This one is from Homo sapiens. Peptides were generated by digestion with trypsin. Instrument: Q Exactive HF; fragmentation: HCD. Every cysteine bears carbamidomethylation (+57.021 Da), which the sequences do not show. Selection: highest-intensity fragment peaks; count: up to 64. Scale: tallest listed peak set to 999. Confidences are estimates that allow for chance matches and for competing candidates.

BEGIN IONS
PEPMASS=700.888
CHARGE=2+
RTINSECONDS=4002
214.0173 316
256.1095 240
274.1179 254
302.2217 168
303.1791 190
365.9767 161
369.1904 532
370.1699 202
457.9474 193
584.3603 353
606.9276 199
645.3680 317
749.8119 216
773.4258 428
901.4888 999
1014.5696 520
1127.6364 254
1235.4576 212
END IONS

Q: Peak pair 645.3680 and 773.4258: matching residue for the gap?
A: The residue matching the gap of 128.0578 is glutamine (Q), residue mass 128.0586.

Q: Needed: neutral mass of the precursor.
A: M = (m/z − 1.00728) × 2 = 1399.761 Da.

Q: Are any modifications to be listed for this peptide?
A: Yes. Mods: acetylation on K8.

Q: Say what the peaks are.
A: y7 at 901.4888, b3-H2O at 369.1904, y8 at 1014.5696, y6 at 773.4258, y5 at 645.3680, b2 at 274.1179, b2-H2O at 256.1095

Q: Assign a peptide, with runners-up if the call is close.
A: WSLLQQQK(+42.01)TAR, probability 99%

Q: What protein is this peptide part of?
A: Keratin, type II cytoskeletal 8 (KRT8, P05787), residues 123 to 133.

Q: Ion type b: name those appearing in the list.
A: b2.

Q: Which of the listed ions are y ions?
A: y5, y6, y7 and y8.

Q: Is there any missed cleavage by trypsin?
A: Count: 0.